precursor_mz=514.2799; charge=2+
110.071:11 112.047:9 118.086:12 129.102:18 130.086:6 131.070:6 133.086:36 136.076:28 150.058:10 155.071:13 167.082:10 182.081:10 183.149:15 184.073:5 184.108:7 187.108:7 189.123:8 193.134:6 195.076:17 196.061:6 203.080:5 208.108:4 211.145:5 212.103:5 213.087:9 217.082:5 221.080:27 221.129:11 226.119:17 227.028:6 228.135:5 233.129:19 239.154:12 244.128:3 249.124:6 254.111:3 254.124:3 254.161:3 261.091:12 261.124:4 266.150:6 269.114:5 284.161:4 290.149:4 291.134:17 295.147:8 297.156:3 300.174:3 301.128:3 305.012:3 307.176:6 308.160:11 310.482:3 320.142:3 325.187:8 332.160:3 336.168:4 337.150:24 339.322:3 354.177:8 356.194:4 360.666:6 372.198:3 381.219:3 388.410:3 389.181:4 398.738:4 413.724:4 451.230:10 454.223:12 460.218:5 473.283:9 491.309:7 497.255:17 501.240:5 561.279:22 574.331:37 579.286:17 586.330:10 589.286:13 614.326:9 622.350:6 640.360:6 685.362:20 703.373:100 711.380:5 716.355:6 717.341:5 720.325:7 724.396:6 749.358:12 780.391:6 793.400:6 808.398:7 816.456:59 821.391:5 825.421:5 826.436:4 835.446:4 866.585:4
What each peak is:
mz,ion
473.283,y(4)
574.331,y(5)
703.373,y(6)
816.456,y(7)
212.103,b(2)
325.187,b(3)
711.380,b(6)
356.194,b(6)^2
825.421,b(7)
685.362,y(6)-H2O
195.076,b(2)-NH3
307.176,b(3)-H2O
308.160,b(3)-NH3
808.398,b(7)-NH3
184.108,a(2)
372.198,TRN internal
501.240,ETRN internal
Candidate peptides:
* NPLETRNIA (99%)
Formula: C43H74N14O15; Calculated monoisotopic mass: 1026.5458 Da; Precursor error: -0.5 ppm; Matched intensity: 31%; Bond coverage: 6 of 8; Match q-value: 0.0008; Source protein: Sodium/potassium-transporting ATPase subunit alpha-1 (ATP1A1, P05023); Position in protein: 235-243; Protein's organism: Homo sapiens

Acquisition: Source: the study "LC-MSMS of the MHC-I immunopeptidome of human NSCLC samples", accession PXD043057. The origin of the sample is Homo sapiens. Sample details: material: lung tumor tissue; clinical group: non-small cell lung carcinoma; extract: MHC class I immunoprecipitation (W6/32), eluted peptides. Keep in mind that nobody digested this sample with a protease before measuring it. The experiment used orbitrap as its mass spectrometer.